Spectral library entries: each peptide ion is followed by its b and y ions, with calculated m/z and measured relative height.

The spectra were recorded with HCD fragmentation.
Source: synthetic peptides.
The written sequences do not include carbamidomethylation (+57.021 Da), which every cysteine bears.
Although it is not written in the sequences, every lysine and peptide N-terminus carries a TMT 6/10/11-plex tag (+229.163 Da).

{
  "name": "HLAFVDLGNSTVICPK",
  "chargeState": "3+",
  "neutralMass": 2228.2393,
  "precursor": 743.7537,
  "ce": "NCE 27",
  "mz": [237.168,317.183,349.713,367.229,373.725,376.276,399.247,423.259,456.761,473.328,480.313,513.303,541.813,551.350,598.835,602.831,633.359,642.351,692.875,698.419,742.409,746.443,797.487,798.951,845.512,878.966,912.514,946.559,1025.598,1033.591,1082.620,1196.662,1204.656,1283.695,1384.742,1483.811],
  "height": [0.03,0.14,0.02,0.02,0.05,0.11,0.02,0.02,0.29,1.00,0.03,0.11,0.16,0.06,0.28,0.01,0.81,0.22,0.10,0.07,0.09,0.78,0.11,0.09,0.18,0.02,0.12,0.10,0.08,0.03,0.05,0.03,0.02,0.01,0.01,0.02],
  "ion": ["y2++","y3++","b4++","b1+","y4++","y1+","b5++","y5++","b6++","y2+","b2+","b7++","b8++","b3+","b9++","y9++","y3+","b10++","b11++","b4+","b12++","y4+","b5+","b13++","y5+","b14++","b6+","y6+","b7+","y7+","b8+","b9+","y9+","b10+","b11+","b12+"]
}

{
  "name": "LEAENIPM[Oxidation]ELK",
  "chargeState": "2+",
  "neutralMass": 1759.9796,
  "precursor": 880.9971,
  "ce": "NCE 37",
  "mz": [343.254,376.276,472.297,489.360,543.334,618.402,672.377,786.419,862.491,899.504,996.556,1272.634],
  "height": [0.23,0.33,0.36,0.23,0.19,0.13,0.37,1.00,0.16,0.57,0.02,0.01],
  "ion": ["b1+","y1+","b2+","y2+","b3+","y3+","b4+","b5+","y5+","b6+","b7+","b9+"]
}

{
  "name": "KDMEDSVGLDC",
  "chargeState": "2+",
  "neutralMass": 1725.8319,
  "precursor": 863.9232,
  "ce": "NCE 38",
  "mz": [179.048,294.075,407.159,464.181,539.286,582.802,587.428,632.336,660.847,702.455,717.389,774.903,833.496,962.538,1077.565,1164.597,1263.666,1320.687],
  "height": [0.29,0.34,0.02,0.01,1.00,0.49,0.06,0.12,0.35,0.10,0.02,0.09,0.02,0.03,0.13,0.07,0.02,0.05],
  "ion": ["y1+","y2+","y3+","y4+","b5++","b6++","b1+","b7++","b8++","b2+","b9++","b10++","b3+","b4+","b5+","b6+","b7+","b8+"]
}

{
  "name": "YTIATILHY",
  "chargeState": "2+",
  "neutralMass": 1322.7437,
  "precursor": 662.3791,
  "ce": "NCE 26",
  "mz": [182.081,319.140,393.234,432.224,545.308,571.842,607.365,678.402,779.450,892.534,931.525,1005.618],
  "height": [0.01,0.48,0.02,0.10,0.01,0.45,0.03,0.07,0.22,0.42,0.03,1.00],
  "ion": ["y1+","y2+","b1+","y3+","y4+","b8++","b3+","b4+","b5+","b6+","y8+","b7+"]
}

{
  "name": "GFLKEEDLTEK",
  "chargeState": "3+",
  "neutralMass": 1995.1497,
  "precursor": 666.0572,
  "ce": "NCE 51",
  "mz": [287.192,376.276,434.260,452.805,505.318,517.326,547.344,581.847,606.366,639.361,719.450,834.477,904.602,963.520,1033.645,1092.562,1277.714],
  "height": [0.88,0.37,1.00,0.03,0.17,0.03,0.39,0.03,0.14,0.17,0.13,0.03,0.02,0.02,0.01,0.02,0.01],
  "ion": ["b1+","y1+","b2+","b4++","y2+","b5++","b3+","b6++","y3+","b7++","y4+","y5+","b4+","y6+","b5+","y7+","b7+"]
}

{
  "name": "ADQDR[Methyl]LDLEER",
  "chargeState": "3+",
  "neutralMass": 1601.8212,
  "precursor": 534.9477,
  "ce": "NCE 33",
  "mz": [175.119,301.207,304.162,387.703,415.222,416.234,433.204,471.764,472.762,529.277,530.275,544.293,546.288,585.819,594.304,650.341,659.320,661.315,714.862,774.399],
  "height": [0.57,0.04,0.92,0.01,0.11,0.47,0.04,0.02,0.35,1.00,0.36,0.07,0.35,0.18,0.34,0.66,0.25,0.15,0.26,0.13],
  "ion": ["y1+","b1+","y2+","y6++","b5++","b2+","y3+","b6++","y7++","b7++","y8++","b3+","y4+","b8++","y9++","b9++","b4+","y5+","b10++","y6+"]
}

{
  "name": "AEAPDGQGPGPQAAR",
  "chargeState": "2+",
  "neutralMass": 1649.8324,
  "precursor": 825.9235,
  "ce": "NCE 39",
  "mz": [175.119,246.156,301.207,317.193,430.250,501.287,542.305,575.784,598.340,599.326,696.379,713.367,753.400,770.388,881.459,898.447,938.480,955.468,1053.507,1109.542,1150.560,1221.597,1334.654,1350.640,1476.728],
  "height": [0.27,0.05,0.40,0.06,1.00,0.57,0.07,0.02,0.02,0.02,0.12,0.43,0.13,0.05,0.02,0.12,0.71,0.14,0.04,0.06,0.23,0.12,0.01,0.06,0.02],
  "ion": ["y1+","y2+","b1+","y3+","b2+","b3+","y5+","y12++","b4+","y6+","y7+","b5+","y8+","b6+","y9+","b7+","y10+","b8+","y11+","b10+","y12+","y13+","b12+","y14+","b14+"]
}

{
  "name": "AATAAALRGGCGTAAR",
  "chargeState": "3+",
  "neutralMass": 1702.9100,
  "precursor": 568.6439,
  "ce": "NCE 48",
  "mz": [175.119,246.156,301.207,317.193,372.244,418.241,473.292,475.262,478.298,509.764,535.319,544.329,615.366,635.293,643.845,666.844,686.403,692.314,694.369,702.362,729.888,749.336,765.406,799.488],
  "height": [1.00,0.08,0.34,0.09,0.26,0.04,0.44,0.15,0.02,0.02,0.02,0.75,0.78,0.05,0.11,0.03,0.37,0.09,0.08,0.06,0.04,0.44,0.04,0.06],
  "ion": ["y1+","y2+","b1+","y3+","b2+","y4+","b3+","y5+","b8++","y10++","b10++","b4+","b5+","y6+","b12++","y14++","b6+","y7+","b13++","y15++","b14++","y8+","b15++","b7+"]
}

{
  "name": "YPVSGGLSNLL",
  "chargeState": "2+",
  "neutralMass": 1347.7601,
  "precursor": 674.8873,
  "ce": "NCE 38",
  "mz": [132.102,245.186,393.234,490.286,589.355,676.387,733.408,790.430,903.514,990.546,1104.589],
  "height": [0.03,0.10,0.43,0.07,0.34,0.19,0.12,1.00,0.22,0.13,0.20],
  "ion": ["y1+","y2+","b1+","b2+","b3+","b4+","b5+","b6+","b7+","b8+","b9+"]
}

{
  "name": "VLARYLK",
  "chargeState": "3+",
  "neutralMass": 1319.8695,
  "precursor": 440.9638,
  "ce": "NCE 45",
  "mz": [329.239,335.234,376.276,416.766,440.284,442.323,489.360,496.826,513.360,652.423,945.608],
  "height": [1.00,0.23,0.81,0.03,0.03,0.81,0.45,0.04,0.38,0.63,0.01],
  "ion": ["b1+","b4++","y1+","b5++","y5++","b2+","y2+","y6++","b3+","y3+","b6+"]
}